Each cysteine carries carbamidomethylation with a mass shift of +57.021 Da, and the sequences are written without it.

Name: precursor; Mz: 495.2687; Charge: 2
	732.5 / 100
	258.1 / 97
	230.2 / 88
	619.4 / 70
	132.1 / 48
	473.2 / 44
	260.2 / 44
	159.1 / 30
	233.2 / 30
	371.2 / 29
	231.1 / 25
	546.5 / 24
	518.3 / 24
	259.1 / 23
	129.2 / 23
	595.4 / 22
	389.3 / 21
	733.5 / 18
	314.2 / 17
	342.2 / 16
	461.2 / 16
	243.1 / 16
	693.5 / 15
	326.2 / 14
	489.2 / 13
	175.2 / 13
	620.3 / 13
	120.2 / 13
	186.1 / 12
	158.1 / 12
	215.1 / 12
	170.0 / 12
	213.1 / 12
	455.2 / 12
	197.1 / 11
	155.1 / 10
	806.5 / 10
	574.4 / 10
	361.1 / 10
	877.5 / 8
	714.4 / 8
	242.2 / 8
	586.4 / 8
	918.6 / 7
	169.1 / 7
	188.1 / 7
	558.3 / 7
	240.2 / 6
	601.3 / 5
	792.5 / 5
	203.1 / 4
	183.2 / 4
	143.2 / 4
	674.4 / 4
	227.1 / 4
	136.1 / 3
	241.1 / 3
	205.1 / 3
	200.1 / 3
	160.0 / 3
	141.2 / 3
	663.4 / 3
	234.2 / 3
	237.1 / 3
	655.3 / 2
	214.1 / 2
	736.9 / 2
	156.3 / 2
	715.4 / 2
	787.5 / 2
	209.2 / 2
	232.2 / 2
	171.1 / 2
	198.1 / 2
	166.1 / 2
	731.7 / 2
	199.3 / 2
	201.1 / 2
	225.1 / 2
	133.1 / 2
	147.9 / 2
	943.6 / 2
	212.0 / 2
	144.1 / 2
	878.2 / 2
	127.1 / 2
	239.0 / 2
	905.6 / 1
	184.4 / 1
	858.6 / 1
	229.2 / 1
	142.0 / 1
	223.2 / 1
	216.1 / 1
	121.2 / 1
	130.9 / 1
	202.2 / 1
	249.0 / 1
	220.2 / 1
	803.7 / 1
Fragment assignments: 129.2 y1-18, 159.1 imm W, 230.2 a2, 240.2 b2-18, 242.2 y2-18, 243.1 y2-17, 258.1 b2, 260.2 y2, 371.2 b3, 389.3 y3, 518.3 y4, 619.4 y5, 620.3 y5 isotope, 714.4 y6-18, 732.5 y6, 733.5 y6 isotope, 918.6 y7
Sequences that fit: {"AWITEELK": "99%"}
Modified residues: none; Mass error: -0.1 ppm; Intensity explained: 50%; Bonds covered: 6 of 7; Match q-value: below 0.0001; Protein match: 3-hydroxyacyl-CoA dehydrogenase (MSMEG_5720, A0R465); Neutral mass: 988.523 Da

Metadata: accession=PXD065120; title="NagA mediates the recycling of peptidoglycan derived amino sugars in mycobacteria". Sample from Mycolicibacterium smegmatis. Sample conditions: material: whole cells; medium: Middlebrook 7H9; time: mid-exponential phase (OD600 0.8); genotype: nagA deletion mutant. Digest: trypsin. The instrument used was Orbitrap Fusion. Fragment masses are of low resolution, good to about 0.5 m/z.